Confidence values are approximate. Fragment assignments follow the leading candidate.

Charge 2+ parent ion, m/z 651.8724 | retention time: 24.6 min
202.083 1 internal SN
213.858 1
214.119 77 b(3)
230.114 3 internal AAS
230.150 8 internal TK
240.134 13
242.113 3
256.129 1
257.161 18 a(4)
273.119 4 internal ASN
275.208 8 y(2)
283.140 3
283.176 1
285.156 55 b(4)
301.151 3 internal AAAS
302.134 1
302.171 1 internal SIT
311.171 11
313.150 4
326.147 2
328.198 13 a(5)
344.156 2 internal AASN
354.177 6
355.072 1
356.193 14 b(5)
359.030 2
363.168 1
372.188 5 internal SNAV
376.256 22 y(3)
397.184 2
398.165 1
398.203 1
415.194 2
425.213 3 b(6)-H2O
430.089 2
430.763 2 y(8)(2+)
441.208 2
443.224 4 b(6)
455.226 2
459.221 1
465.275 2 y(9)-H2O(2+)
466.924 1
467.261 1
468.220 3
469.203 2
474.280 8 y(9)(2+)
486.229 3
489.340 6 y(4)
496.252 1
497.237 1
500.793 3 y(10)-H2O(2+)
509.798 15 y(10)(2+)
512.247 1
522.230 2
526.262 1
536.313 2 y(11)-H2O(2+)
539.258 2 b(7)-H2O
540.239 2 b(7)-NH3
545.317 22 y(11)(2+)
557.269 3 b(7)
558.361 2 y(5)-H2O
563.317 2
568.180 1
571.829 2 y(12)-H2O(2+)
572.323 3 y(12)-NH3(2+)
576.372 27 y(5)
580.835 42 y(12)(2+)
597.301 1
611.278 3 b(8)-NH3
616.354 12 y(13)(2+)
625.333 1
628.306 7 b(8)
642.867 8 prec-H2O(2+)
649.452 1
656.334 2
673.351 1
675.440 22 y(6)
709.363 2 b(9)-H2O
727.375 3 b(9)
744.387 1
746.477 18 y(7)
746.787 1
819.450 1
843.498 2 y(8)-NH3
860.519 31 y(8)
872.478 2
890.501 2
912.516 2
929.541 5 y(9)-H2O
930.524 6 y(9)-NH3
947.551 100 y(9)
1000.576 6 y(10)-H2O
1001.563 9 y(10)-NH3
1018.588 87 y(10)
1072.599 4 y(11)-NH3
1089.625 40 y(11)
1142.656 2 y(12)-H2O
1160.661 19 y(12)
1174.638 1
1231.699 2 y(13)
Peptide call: AAAAASNAVSITKK [almost certain]
PTMs: none
Calculated monoisotopic mass: 1301.7303 Da
Precursor mass error: -0.1 ppm
Cleavages seen: 12 of 13
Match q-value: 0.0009
Protein: NADH-ubiquinone oxidoreductase-like protein (CTHT_0063510, G0SEF0)
Residues: 6-19
Precursor neutral mass: 1301.730 Da
Residues the ladder does not order: none

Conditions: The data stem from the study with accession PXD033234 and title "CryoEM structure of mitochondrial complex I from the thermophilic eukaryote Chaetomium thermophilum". Sample species: Thermochaetoides thermophila. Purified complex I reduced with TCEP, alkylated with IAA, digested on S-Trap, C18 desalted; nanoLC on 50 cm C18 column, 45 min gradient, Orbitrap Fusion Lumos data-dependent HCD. Conditions of this sample: material: purified mitochondrial complex I. The proteins underwent trypsin digestion. Instrument used: Orbitrap Fusion Lumos. Fragmentation used: HCD.